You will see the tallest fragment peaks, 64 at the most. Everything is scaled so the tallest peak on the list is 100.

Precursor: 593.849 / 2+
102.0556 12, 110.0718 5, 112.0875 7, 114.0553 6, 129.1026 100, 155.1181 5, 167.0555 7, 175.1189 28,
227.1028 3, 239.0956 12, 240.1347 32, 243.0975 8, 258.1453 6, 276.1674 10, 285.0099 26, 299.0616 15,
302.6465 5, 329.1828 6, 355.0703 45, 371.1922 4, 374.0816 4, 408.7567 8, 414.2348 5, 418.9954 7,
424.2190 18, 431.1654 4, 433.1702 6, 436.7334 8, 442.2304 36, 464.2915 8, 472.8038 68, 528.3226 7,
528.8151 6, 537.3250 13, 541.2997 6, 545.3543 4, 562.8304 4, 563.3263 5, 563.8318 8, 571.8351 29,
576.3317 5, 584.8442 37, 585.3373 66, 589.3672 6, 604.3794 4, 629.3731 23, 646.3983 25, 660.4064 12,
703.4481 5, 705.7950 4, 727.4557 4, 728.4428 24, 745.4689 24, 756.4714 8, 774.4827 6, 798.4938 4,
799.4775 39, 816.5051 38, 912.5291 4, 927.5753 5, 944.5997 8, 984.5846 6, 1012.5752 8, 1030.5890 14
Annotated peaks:
y1 +R: 175.1189
y2 +T: 276.1674
y4 +IR: 545.3543
y5 +T: 646.3983
y6 +V: 745.4689
y7 +A: 816.5051
y7^2+: 408.7567
y8 +K: 944.5997
y8^2+: 472.8038
y9^2+ +E: 537.3250
b1 +(ac)-A: 114.0553
b2 +E: 243.0975
b3 +K: 371.1922
b4 +A: 442.2304
b5 +V: 541.2997
b9: 1012.5752
y4-NH3: 528.3226
y5-NH3: 629.3731
y6-H2O: 727.4557
y6-NH3: 728.4428
y7-H2O: 798.4938
y7-NH3: 799.4775
y8-NH3: 927.5753
y8-NH3^2+: 464.2915
y9-NH3^2+: 528.8151
b4-H2O: 424.2190
a4: 414.2348
a9: 984.5846
prec-H2O^2+: 584.8442
prec-NH3^2+: 585.3373
internal EK-H2O: 240.1347
internal EK: 258.1453
internal EKA: 329.1828
immonium E: 102.0556
immonium R-NH3: 112.0875
Best candidate: (ac)-AEKAVTIRTR 99%
Mods: acetylation on the N-terminus | Elemental formula: C50H91N17O16 | Theoretical neutral mass: 1185.6830 Da | Intensity explained: 62% | Bonds covered: 8 of 9 | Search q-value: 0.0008 | Precursor neutral mass: 1185.683 Da | Residues the ladder does not order: I7-R8

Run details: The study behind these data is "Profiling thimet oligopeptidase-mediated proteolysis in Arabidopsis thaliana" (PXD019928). Sample from Arabidopsis thaliana. The sample: strain: Col-0; material: leaf (rosette); genotype: wild type; time: 6 weeks; extract: TCA/acetone extract, SCX peptide enrichment. Proteolysis was carried out with trypsin. Run on Q Exactive HF-X.